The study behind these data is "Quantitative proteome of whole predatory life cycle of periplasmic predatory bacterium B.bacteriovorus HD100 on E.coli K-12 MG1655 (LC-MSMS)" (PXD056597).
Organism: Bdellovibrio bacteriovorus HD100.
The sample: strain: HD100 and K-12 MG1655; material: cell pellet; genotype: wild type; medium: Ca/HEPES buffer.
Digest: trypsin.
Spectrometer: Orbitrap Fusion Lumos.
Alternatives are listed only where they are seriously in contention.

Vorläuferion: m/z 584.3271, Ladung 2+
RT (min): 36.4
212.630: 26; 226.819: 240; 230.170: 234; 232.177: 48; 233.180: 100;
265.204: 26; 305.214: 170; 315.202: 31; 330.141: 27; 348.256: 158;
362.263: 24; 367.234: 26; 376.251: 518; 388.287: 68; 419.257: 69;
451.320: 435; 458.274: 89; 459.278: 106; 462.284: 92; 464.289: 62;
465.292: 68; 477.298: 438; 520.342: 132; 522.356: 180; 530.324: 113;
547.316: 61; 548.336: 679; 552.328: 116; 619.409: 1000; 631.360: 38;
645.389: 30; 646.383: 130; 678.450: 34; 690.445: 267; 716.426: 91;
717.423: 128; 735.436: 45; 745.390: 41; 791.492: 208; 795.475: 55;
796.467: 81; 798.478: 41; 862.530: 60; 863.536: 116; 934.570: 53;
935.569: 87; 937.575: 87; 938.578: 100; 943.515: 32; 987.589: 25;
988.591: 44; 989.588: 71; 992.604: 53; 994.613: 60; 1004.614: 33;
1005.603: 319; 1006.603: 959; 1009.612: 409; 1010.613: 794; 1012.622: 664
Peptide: no peptide assigned
Precursor neutral mass: 1166.640 Da